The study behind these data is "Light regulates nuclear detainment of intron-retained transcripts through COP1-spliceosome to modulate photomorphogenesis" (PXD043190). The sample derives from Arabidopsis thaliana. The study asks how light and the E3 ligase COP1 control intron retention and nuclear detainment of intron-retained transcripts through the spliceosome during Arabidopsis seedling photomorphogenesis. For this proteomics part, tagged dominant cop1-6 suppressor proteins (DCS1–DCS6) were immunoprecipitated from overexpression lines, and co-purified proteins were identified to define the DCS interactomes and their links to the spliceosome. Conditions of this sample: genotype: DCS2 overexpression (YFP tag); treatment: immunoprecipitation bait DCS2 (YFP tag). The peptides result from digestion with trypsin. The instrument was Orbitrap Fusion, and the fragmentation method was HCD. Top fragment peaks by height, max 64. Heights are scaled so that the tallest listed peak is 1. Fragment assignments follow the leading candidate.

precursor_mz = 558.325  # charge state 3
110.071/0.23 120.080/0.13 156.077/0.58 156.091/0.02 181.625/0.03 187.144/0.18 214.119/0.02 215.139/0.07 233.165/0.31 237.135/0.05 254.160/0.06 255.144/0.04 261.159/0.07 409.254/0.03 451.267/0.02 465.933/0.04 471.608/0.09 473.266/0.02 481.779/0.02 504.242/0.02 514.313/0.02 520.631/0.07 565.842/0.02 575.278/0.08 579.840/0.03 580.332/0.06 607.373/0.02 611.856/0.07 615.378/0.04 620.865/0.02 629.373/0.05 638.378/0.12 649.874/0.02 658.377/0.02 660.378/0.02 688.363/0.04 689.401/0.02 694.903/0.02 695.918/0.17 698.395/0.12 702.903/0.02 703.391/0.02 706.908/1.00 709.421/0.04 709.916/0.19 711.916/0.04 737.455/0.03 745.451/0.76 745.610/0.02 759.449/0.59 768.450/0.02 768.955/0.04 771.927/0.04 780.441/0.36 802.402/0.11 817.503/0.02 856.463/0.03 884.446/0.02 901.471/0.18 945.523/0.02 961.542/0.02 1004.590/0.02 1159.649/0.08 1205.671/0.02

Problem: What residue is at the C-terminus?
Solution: That is histidine (H).

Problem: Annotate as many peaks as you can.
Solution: 156.077 y1 +H, 255.144 y2 +V, 451.267 y4 +PV, 607.373 y5 +R, 817.503 y7 +PL, 409.254 y7^2, 1159.649 y11, 580.332 y11^2, 658.377 y12^2 +R, 706.908 y13^2 +P, 471.608 y13^3, 780.441 y14^2 +F, 520.631 y14^3, 261.159 b2 +IF, 514.313 b4 +PR, 856.463 b8, 611.856 b11^2 +PLR, 660.378 b12^2 +P, 709.916 b13^2 +V, 759.449 b14^2 +V, 237.135 y2-H2O, 649.874 y12-NH3^2, 698.395 y13-NH3^2, 771.927 y14-NH3^2, 1205.671 b11-NH3, 233.165 a2, 254.160 int. PR, 110.071 imm H, 120.080 imm F

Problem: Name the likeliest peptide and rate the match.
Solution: IFPRPTSGPLRPVVH
Chance of being right: 99%